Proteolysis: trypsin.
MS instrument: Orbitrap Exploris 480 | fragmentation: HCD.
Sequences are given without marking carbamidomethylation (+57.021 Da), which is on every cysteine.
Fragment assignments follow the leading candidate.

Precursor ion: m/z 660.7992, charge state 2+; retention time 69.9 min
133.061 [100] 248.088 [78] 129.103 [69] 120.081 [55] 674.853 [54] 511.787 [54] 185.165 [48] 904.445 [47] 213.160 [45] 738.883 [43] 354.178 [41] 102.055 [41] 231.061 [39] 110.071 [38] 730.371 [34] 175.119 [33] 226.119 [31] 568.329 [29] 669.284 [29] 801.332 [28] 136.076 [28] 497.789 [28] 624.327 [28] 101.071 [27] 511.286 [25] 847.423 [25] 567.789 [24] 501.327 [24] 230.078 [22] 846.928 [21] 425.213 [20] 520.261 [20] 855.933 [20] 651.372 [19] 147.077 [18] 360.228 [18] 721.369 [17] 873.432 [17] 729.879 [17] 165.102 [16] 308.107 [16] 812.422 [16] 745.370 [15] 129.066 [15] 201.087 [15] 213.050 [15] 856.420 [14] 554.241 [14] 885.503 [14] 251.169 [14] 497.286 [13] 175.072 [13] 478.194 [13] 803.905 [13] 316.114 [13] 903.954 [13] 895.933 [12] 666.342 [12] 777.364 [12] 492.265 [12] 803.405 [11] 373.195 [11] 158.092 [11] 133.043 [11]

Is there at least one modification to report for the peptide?
No, none.

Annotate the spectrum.
* 133.061 = y1
* 248.088 = y2
* 801.332 = y7
* 213.160 = b2
* 360.228 = b3
* 520.261 = b4
* 745.370 = b6
* 873.432 = b7
* 230.078 = y2-H2O
* 231.061 = y2-NH3
* 185.165 = a2
* 492.265 = a4
* 316.114 = AED internal
* 354.178 = PQQ internal
* 425.213 = PQQA internal
* 669.284 = PQQAED internal
* 101.071 = imm Q
* 102.055 = imm E
* 120.081 = imm F
* 133.043 = imm C(cam)

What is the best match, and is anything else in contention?
LVFCPQQAEDN - secure, 99%

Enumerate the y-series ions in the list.
y1, y2 and y7.

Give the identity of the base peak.
m/z 133.061 is y1: the last residue (N), charge 1+.

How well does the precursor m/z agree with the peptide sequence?
The calculated m/z equals 660.7981; accordingly, the error equals +1.7 ppm.